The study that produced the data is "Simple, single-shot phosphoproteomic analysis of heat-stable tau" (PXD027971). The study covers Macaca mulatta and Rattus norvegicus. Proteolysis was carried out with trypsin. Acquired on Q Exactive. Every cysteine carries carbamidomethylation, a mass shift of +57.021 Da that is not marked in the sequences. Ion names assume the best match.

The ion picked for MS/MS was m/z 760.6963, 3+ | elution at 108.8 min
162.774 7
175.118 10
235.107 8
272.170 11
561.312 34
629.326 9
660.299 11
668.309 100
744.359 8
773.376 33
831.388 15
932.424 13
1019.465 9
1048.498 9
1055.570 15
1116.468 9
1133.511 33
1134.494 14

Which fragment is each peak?
y1 +R	175.12
y2 +P	272.17
y5 +DEI	629.33
y6 +D	744.36
y7 +S	831.39
y8 +T	932.42
y9 +S	1019.47
y10 +N	1133.51
b6	660.30
b7 +L	773.38
b9 +FQ	1048.50
y10-NH3	1116.47

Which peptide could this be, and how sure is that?
KQSSNDLFQVNSTSDDEIPR
Confidence: 99%